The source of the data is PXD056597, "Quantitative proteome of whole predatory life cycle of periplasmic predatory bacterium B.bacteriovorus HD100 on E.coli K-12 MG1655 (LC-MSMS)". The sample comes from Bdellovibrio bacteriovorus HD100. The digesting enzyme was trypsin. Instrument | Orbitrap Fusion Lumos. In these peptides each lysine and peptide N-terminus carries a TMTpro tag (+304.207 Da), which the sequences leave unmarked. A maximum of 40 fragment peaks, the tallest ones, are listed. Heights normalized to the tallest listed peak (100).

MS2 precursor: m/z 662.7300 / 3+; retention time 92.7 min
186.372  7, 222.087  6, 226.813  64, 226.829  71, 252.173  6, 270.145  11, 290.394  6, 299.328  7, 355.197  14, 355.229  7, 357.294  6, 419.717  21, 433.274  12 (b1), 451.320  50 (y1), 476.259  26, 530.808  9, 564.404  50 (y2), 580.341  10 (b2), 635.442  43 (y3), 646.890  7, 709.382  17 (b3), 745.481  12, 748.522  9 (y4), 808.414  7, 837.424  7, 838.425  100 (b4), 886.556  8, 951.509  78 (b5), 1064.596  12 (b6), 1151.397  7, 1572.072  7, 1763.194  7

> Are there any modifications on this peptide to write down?
No, none to report.

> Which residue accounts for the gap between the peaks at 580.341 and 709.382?
Delta = 129.041; match: glutamate (E) (residue mass 129.043).

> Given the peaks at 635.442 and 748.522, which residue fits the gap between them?
Observed 113.080, residue mass 113.084, matched to leucine or isoleucine (L/I).

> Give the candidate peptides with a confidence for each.
1. QFEELISSLALK (confident, 99%)

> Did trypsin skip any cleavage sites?
Zero missed sites.

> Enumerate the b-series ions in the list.
b1, b2, b3, b4, b5 and b6.